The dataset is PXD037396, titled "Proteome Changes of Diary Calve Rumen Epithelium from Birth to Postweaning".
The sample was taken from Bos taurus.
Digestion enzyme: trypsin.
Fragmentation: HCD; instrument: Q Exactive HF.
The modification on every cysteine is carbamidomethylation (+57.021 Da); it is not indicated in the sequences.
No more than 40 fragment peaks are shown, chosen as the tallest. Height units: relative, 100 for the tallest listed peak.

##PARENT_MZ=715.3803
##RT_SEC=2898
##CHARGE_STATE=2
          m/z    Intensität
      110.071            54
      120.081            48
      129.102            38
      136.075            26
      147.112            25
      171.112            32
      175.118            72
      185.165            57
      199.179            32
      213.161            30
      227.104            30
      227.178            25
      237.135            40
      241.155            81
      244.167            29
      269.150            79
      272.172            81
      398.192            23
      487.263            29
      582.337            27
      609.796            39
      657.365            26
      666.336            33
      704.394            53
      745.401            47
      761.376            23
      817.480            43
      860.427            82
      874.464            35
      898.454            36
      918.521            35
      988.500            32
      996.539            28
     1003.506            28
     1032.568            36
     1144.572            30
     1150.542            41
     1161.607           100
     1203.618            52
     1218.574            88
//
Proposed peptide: [Delta:H(2)C(2)]-IEENTLSSELLR
How sure: 75%
Fragment matches:
  1161.607 y(10)
  241.155 a(2)
  269.150 b(2)
  175.118 y(1)
  704.394 y(6)
  817.480 y(7)
  1032.568 y(9)
  918.521 y(8)
  1144.572 y(10)-NH3
  398.192 b(3)